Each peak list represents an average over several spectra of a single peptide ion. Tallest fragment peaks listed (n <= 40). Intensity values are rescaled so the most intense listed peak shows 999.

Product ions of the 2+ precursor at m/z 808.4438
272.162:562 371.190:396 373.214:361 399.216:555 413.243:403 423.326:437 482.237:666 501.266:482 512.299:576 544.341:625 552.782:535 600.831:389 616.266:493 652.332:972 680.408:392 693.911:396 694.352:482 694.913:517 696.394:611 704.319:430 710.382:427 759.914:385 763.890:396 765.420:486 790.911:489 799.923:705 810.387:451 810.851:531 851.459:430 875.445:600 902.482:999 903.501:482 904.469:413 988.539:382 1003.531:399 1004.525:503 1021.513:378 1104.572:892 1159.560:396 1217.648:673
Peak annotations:
482.237 → y4
652.332 → y6 +GI
765.420 → y7 +L
902.482 → y8 +H
1003.531 → y9 +T
1104.572 → y10 +T
552.782 → y10++
1217.648 → y11 +I
399.216 → b4
512.299 → b5 +I
851.459 → b8 +TTH
600.831 → y11-NH3++
696.394 → b7-H2O
799.923 → p-NH3++
413.243 → int(IDAI)
1004.525 → y9 iso1
Ranked matches:
* VIDAITTHLGIGSYR, probability 0.99
PTMs: none
Share of listed intensity explained: 47%
Bonds covered: 7 of 14
Taxon: Zea mays
Residues the ladder does not order: V1-A4, G10-I11, G12-R15

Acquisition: Species: Zea mays. Frag. method: CID.